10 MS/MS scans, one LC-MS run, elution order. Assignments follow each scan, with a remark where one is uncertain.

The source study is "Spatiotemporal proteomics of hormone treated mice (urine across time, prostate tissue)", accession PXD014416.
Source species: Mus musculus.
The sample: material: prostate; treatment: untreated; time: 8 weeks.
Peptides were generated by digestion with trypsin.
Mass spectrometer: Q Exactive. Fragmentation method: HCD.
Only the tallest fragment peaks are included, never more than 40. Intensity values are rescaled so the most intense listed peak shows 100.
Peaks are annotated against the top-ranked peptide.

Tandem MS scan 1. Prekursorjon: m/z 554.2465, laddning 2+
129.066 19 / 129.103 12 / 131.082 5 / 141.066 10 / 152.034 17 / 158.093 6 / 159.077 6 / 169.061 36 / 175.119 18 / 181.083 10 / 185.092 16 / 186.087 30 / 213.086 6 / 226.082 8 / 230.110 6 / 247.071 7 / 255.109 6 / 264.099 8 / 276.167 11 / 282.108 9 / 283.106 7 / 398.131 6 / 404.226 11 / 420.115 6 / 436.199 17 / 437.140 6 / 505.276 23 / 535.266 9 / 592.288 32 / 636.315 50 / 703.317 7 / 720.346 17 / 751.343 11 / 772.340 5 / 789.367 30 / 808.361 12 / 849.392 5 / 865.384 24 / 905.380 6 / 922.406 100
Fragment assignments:
a2	158.093
b2-17	169.061
y1	175.119
b2	186.087
b3-17	226.082
y2	276.167
b4-17	283.106
y3	404.226
y4	505.276
y5	636.315
y6	751.343
y7	808.361
y8	865.384
y9-17	905.380
y9	922.406
Top candidate: GQGGGDMTQTR, probability 99%
Calculated monoisotopic mass: 1106.4775 Da
Precursor error: +0.9 ppm
Measured neutral mass: 1106.478 Da

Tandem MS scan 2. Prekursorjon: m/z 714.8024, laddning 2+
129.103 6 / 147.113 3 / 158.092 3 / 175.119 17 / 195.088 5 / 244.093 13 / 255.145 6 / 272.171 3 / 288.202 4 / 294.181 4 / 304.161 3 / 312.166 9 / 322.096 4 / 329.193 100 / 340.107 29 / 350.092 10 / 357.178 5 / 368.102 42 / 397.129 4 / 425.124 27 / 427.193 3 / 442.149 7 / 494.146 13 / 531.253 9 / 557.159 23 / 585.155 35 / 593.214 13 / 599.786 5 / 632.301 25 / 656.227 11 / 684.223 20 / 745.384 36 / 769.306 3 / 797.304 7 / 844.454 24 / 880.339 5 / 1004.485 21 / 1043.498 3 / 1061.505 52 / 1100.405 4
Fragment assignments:
y1-17	158.092
y1	175.119
internal HG	195.088
y2-17	255.145
y2	272.171
y3-17	312.166
y3	329.193
a3	340.107
b3-18	350.092
b3	368.102
a4	397.129
b4	425.124
y4-17	427.193
internal SHGC[+57.0215]	442.149
y5	531.253
a5	557.159
b5	585.155
y11^2	599.786
y6	632.301
a6	656.227
b6	684.223
y7	745.384
b7	797.304
y8	844.454
b8-18	880.339
y9	1004.485
y10-18	1043.498
y10	1061.505
b10	1100.405
Top candidate: C[+39.9949]SHGC[+57.0215]VLTSDGPR, probability 75%
Measured neutral mass: 1427.590 Da

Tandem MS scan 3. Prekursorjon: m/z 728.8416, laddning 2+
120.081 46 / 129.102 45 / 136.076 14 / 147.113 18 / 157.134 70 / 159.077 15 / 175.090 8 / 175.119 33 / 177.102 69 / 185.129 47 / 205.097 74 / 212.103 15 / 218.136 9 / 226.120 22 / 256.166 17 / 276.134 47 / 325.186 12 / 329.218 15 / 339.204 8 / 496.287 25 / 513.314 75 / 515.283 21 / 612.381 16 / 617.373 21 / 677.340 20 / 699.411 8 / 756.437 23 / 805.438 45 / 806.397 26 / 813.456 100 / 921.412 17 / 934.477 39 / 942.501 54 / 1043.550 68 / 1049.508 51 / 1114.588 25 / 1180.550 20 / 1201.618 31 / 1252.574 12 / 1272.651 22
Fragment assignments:
immonium F	120.081
y1-18	129.102
y1	147.113
a2	177.102
b2	205.097
b3	276.134
y4-17	513.314
y5	617.373
y7	805.438
y8	934.477
y9	1049.508
y10	1180.550
Top candidate: GFAMDEGMSQVRK as its M+1 isotope, probability 99%
Calculated monoisotopic mass: 1454.6646 Da
Measured neutral mass: 1455.669 Da (M+1 peak)

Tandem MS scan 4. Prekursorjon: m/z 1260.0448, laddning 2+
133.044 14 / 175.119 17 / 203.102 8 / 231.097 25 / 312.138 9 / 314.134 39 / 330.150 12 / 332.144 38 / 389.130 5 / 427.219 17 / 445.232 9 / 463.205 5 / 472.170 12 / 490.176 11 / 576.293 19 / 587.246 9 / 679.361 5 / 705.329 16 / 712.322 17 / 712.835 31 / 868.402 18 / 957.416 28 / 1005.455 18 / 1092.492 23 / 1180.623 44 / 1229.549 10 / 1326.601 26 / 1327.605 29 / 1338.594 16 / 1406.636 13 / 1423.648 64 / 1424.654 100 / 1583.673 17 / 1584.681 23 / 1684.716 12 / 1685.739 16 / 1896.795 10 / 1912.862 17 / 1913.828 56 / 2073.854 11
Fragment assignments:
immonium C(cam)	133.044
y1	175.119
a2	203.102
b2	231.097
internal PMT-18	312.138
b3-18	314.134
internal PMT	330.150
b3	332.144
internal C[+57.0215]PM	389.130
b4-18	427.219
b4	445.232
y3	463.205
internal C[+57.0215]PMT	490.176
y4	576.293
b5-18	587.246
y5	705.329
y11^2	712.322
y6	868.402
y7	1005.455
y8	1092.492
y9	1229.549
y10	1326.601
y10 M+1	1327.605
y11-17	1406.636
y11	1423.648
y11 M+1	1424.654
y12	1583.673
y12 M+1	1584.681
y13	1684.716
y15	1912.862
Top candidate: TETLC[+57.0215]PMTC[+57.0215]PPHSHYELC[+57.0215]QR as its M+2 isotope, probability 99%
Calculated monoisotopic mass: 2516.0705 Da
Measured neutral mass: 2518.075 Da (M+2 peak)

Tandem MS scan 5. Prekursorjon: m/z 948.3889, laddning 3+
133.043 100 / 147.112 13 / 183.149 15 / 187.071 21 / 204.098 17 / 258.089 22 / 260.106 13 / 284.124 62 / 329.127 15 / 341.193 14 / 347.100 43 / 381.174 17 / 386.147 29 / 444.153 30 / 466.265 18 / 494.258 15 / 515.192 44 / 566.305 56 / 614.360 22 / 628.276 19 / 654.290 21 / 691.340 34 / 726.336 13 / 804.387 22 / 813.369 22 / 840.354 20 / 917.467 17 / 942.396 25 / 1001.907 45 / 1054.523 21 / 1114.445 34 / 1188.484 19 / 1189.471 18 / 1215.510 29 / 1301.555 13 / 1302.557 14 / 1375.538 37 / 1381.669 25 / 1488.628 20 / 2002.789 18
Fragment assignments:
immonium C(cam)	133.043
y1	147.112
b2	187.071
internal C[+57.0215]P	258.089
internal PAD	284.124
internal C[+57.0215]PA	329.127
y3	341.193
b3	347.100
internal PADP	381.174
internal PC[+57.0215]Q	386.147
b4	444.153
internal PADPL	494.258
b5	515.192
y5	566.305
internal PC[+57.0215]QEL	628.276
y6	726.336
y7	813.369
b8	840.354
y17^2	1001.907
y10	1114.445
y11	1215.510
y12	1375.538
y13	1488.628
y17	2002.789
Top candidate: GEC[+57.0215]PADPLPC[+57.0215]QELC[+57.0215]TGDESC[+57.0215]PQGHK as its M+1 isotope, probability 99%
Calculated monoisotopic mass: 2841.1463 Da
Measured neutral mass: 2842.145 Da (M+1 peak)

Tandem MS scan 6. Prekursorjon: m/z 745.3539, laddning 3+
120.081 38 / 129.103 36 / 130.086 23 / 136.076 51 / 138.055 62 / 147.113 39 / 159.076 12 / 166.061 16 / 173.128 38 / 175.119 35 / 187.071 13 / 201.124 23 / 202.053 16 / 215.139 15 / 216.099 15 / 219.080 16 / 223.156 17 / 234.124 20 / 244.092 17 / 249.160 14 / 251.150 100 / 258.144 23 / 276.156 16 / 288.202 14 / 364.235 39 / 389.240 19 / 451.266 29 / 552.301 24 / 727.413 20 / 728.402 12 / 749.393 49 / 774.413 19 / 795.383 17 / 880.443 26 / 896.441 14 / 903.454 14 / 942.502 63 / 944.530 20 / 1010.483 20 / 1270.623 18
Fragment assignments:
y1-18	129.103
y1-17	130.086
immonium Y	136.076
y1	147.113
internal IS-28	173.128
internal IS	201.124
internal TN	216.099
a2	223.156
internal NE	244.092
b2	251.150
y2-18	258.144
y2	276.156
b3	364.235
y3	389.240
b4	451.266
y4	552.301
b7	749.393
y6	795.383
b8	880.443
y7	896.441
y8	1010.483
Top candidate: LHISPSNMTNQNTNEYLEK as its M+1 isotope, probability 45% or LHISPSNMTN[+0.9840]QNTNEYLEK, probability 30% or LHISPSNMTNQ[+0.9840]NTNEYLEK, probability 10%
Measured neutral mass: 2233.040 Da (M+1 peak)

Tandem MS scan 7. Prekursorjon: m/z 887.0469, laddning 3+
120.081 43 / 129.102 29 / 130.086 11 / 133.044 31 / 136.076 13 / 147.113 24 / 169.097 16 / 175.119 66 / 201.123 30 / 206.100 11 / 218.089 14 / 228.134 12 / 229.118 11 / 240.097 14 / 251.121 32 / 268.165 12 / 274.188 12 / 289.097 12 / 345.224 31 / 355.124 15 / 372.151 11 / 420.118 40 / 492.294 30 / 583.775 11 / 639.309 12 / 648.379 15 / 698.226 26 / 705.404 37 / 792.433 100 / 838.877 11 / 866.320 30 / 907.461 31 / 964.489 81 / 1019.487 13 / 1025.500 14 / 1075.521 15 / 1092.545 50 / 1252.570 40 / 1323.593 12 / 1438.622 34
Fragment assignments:
immonium F	120.081
immonium C(cam)	133.044
internal PA	169.097
y1	175.119
internal VQ	228.134
a2	251.121
internal PAV	268.165
y2	274.188
internal C[+57.0215]Q	289.097
y3	345.224
internal QQD	372.151
internal C[+57.0215]SGD	420.118
y4	492.294
internal PAVQQD	639.309
y6	648.379
b6	698.226
y7	705.404
y8	792.433
y16-18^2	838.877
b8	866.320
y9	907.461
y10	964.489
y11-17	1075.521
y11	1092.545
y12	1252.570
y13	1323.593
y14	1438.622
Top candidate: MFC[+57.0215]SGDPAVQQDAC[+57.0215]QGDSGGVFAVR, probability 99%
Calculated monoisotopic mass: 2658.1261 Da
Precursor error: -2.7 ppm
Measured neutral mass: 2658.119 Da

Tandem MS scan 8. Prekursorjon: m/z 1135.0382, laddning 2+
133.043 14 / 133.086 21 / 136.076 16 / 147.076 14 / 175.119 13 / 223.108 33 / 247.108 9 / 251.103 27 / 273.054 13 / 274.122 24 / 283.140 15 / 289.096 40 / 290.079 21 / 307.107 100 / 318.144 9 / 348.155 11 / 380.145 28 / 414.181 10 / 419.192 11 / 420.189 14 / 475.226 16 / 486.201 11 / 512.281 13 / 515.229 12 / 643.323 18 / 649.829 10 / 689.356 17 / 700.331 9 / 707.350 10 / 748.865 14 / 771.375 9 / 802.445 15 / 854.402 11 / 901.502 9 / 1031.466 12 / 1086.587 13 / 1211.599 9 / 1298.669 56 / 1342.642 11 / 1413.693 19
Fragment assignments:
immonium C(cam)	133.043
immonium Y	136.076
y1	147.076
internal PGQ	283.140
y2-18	289.096
y2-17	290.079
y2	307.107
b4	414.181
y3	420.189
internal PLC[+57.0215]D	486.201
internal PGQTK	512.281
b5	515.229
b6	643.323
internal PLC[+57.0215]DTL	700.331
b13^2	707.350
b14-18^2	748.865
b12	1342.642
b13	1413.693
Top candidate: MPGQTKPLC[+57.0215]DTLATYTAIC[+57.0215]Q, probability 90%
Calculated monoisotopic mass: 2268.0589 Da
Precursor error: +1.3 ppm
Measured neutral mass: 2268.062 Da

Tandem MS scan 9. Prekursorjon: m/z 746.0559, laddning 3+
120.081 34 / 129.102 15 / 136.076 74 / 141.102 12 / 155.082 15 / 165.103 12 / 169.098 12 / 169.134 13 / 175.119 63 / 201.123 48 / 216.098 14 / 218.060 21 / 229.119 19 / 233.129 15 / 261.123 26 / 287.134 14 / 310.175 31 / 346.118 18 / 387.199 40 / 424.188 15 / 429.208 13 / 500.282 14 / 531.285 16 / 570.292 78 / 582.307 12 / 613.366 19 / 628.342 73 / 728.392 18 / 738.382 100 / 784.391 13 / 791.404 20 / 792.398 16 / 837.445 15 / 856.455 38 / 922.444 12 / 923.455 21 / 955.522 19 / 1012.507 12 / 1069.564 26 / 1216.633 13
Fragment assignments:
y1-18	129.102
immonium Y	136.076
b2	218.060
internal TNA	287.134
y2	310.175
b3	346.118
internal PYY	424.188
y4	570.292
y6	738.382
y7	837.445
Top candidate: GC[+57.0215]QLGPVSVTITNAVPAPYYK as its M+1 isotope, probability 90%
Calculated monoisotopic mass: 2234.1405 Da
Measured neutral mass: 2235.146 Da (M+1 peak)

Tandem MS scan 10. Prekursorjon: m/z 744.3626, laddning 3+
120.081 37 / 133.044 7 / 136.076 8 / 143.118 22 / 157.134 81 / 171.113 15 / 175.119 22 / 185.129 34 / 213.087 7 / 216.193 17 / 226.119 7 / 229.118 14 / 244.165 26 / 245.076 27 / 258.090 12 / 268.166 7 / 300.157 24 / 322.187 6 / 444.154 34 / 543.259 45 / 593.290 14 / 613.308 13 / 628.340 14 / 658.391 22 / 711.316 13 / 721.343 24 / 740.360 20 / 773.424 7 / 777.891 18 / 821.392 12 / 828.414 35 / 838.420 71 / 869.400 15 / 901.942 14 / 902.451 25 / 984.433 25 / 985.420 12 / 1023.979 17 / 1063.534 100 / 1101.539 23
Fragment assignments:
immonium F	120.081
immonium Y	136.076
a2	157.134
y1	175.119
b2	185.129
internal PQ	226.119
internal LD	229.118
internal DE	245.076
b3	300.157
y2	322.187
y4	613.308
y11^2	721.343
y12^2	777.891
y6-17	821.392
y13^2	828.414
y6	838.420
y14^2	901.942
y14^2 M+1	902.451
y16^2	1023.979
y8	1063.534
Top candidate: ALDEFTIIQDPQPQYQFR plus a sodium ion in place of a proton (+21.982 Da), site not determined, probability 90%
Measured neutral mass: 2230.066 Da